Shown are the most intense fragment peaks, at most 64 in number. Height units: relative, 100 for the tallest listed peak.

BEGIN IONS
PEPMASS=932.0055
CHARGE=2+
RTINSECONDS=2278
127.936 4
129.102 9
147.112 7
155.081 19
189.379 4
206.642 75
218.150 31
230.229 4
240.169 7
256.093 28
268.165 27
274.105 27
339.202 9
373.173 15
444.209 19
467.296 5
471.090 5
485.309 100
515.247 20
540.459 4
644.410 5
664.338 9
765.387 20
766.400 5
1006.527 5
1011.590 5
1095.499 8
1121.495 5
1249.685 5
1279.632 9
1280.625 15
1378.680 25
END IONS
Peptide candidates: {"DSAVAAVTHGADLAVPGIAK": "confident, 99%"}
Modifications: none
Mass error: +3.6 ppm
Intensity explained: 68%
Bond coverage: 11 of 19
Protein match: Probable tRNA pseudouridine synthase B (truB, Q7LWY0)
Species: Pyrococcus furiosus
Measured neutral mass: 1861.996 Da
Order not fixed by the main ion series: D1-A3, T8-H9, G10-D12, L13-A14, P16-I18
Interpreted peaks: 147.112 y1, 218.150 y2, 485.309 y5, 1011.590 y11, 1249.685 y13, 274.105 b3, 373.173 b4, 444.209 b5, 515.247 b6, 1095.499 b12, 1279.632 b14, 1378.680 b15, 129.102 y1-H2O, 256.093 b3-H2O, 155.081 internal PG, 268.165 internal AVP, 339.202 internal PGIA

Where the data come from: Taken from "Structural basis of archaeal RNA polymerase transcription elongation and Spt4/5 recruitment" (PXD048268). The biological source of the sample is Pyrococcus furiosus. The sample: strain: HisOnly; material: His-tag affinity eluate from cell lysate; genotype: plasmid expressing 6xHis-tag only; treatment: pulldown bait: His-tag only (control); time: 12 hours growth; medium: half-strength SME with yeast extract, peptone, pyruvate; setting: 95 °C, anaerobic. Proteins were cut into peptides with trypsin. Acquired on Q Exactive HF.